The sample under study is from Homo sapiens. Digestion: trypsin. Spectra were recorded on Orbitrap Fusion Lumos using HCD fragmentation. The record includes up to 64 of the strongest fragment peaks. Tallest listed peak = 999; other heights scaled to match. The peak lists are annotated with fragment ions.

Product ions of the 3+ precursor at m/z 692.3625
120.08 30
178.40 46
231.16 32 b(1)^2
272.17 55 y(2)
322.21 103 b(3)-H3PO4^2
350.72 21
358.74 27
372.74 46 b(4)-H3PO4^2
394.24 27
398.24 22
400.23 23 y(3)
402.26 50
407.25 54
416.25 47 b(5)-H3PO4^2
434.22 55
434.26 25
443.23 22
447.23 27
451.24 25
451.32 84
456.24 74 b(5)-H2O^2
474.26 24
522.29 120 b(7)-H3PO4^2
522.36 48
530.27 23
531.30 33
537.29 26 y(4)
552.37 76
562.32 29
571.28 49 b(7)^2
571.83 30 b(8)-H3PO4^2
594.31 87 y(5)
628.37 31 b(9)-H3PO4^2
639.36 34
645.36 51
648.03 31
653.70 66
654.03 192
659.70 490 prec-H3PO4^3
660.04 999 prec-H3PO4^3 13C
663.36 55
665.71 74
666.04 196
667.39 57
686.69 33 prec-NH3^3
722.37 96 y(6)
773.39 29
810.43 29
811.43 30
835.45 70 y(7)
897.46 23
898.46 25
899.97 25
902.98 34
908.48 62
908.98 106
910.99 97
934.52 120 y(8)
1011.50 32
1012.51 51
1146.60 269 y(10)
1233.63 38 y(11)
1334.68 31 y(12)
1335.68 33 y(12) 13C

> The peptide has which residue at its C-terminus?
R, that is, arginine.

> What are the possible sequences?
(+304.21)-RLS(+79.97)TSPDVIQGHQPR
How sure: 0.98
Close rivals: none

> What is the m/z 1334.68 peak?
m/z 1334.68 = y(12); the last 12 residues (TSPDVIQGHQPR), charge 1+.